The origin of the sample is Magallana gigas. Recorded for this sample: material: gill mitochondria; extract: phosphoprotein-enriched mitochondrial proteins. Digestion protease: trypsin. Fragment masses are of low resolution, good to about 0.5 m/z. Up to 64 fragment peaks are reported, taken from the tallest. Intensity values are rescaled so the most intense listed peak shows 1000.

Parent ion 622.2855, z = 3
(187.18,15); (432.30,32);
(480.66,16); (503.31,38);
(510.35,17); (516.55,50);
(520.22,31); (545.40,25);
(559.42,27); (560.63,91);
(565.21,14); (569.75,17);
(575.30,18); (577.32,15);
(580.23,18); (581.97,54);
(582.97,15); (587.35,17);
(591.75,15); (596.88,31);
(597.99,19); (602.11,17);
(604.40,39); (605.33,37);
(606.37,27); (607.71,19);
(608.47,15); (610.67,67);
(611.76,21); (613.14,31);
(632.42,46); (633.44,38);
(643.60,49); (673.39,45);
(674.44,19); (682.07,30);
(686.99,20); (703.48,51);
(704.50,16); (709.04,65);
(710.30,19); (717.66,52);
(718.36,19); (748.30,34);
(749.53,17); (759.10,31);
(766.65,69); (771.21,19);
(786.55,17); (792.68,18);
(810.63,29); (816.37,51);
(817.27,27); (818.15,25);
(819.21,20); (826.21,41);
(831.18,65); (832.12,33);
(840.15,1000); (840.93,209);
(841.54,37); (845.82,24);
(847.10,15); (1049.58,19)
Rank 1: SVFDMFDKFDLNGDSK (prob. 99%)
Molecular formula: C83H121N19O28S
Calculated mass: 1863.8349 Da
Intensity explained: 42%
Backbone bonds with an ion: 5 of 15
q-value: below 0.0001
Neutral mass: 1863.835 Da
Residues whose order the peaks leave open: S1-V2, F3-F9, D10-L11, N12-G13, S15-K16
Peak assignments:
| m/z | ion |
|---|---|
| 840.15 | y14^2 |
| 560.63 | y14^3 or y10-H2O^2 |
| 816.37 | b14^2 |
| 673.39 | b11^2 |
| 748.30 | y7 |
| 520.22 | y5 |
| 759.10 | b13^2 |
| 559.42 | b9^2 |